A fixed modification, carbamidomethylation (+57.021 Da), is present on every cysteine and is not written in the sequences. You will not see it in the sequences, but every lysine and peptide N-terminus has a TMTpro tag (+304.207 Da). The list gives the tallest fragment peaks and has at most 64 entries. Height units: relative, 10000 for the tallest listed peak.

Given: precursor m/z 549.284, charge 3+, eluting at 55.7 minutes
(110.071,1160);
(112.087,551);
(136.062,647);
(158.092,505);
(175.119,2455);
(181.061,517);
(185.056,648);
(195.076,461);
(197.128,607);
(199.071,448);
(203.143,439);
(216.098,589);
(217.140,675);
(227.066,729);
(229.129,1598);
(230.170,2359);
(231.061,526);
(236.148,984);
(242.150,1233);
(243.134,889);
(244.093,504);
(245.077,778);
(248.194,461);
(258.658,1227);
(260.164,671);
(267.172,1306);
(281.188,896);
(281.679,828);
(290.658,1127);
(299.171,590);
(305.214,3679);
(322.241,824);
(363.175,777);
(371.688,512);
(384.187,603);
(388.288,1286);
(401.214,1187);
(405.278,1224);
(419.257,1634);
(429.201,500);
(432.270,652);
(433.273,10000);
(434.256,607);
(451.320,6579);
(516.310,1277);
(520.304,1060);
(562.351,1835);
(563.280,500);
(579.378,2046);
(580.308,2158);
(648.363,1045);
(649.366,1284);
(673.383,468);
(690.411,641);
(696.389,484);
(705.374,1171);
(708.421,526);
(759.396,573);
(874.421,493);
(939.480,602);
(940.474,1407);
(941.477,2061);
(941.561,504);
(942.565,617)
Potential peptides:
  QM(ox)QDDEQK - high, 99%
Modified residues: oxidation on M2; Explained intensity: 42%; Bonds covered: 5 of 7; Source protein: Paralemmin-1 (PALM, O75781); Species: Homo sapiens; Measured neutral mass: 1644.830 Da; Residues whose order the peaks leave open: Q3-D5
Fragment assignments: y1 451.32 | y2 579.38 | y3 708.42 | b1 433.27 | b2 580.31 | y2-NH3 562.35 | y2-NH3 2+ 281.68 | y3-H2O 690.41 | b2-CH4SO 516.31 | b2-NH3 563.28 | b4-CH4SO 759.40 | b5-CH4SO 874.42 | a1 405.28 | tag ion 305.21

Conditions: Origin (species): Homo sapiens. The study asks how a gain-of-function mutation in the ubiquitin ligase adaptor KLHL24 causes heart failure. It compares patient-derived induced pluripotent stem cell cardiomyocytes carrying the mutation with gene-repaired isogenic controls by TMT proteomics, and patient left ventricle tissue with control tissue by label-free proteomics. For digestion, trypsin was used. Spectra were recorded on Orbitrap Exploris 480 using HCD fragmentation.